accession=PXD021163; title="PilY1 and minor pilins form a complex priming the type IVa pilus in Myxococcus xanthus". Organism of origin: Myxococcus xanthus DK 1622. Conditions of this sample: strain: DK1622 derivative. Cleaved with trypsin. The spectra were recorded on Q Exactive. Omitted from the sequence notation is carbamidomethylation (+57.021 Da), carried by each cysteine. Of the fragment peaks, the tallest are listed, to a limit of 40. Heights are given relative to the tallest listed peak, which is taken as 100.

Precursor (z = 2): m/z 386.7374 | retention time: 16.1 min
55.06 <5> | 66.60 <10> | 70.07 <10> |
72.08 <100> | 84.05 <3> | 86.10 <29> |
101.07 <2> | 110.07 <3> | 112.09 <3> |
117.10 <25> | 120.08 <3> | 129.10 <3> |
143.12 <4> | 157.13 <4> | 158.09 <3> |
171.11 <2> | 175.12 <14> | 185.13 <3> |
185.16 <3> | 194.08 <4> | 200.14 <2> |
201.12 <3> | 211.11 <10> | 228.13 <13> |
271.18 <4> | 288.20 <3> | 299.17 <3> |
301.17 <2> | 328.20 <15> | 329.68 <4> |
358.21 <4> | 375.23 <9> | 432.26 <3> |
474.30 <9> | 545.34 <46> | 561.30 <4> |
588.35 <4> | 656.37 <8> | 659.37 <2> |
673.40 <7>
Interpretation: VQAVSLR
Conf.: high
Modified residues: none | Molecular formula: C33H61N11O10 | Calculated mass: 771.4603 Da | Source protein: PEGA domain-containing protein (MXAN_4589, Q1D3L6) | Residues: 494-500
Labelled peaks: 72.08 (immonium V), 84.05 (immonium Q-NH3), 86.10 (immonium L/I), 101.07 (immonium Q), 112.09 (immonium R-NH3), 143.12 (int. AV-CO), 158.09 (y1-NH3), 171.11 (int. AV), 175.12 (y1), 200.14 (a2), 201.12 (int. SL), 211.11 (b2-NH3), 228.13 (b2), 271.18 (a3), 288.20 (y2), 299.17 (b3), 328.20 (y6-H2O^2+), 358.21 (y3-NH3), 375.23 (y3), 474.30 (y4), 545.34 (y5), 656.37 (y6-NH3), 673.40 (y6)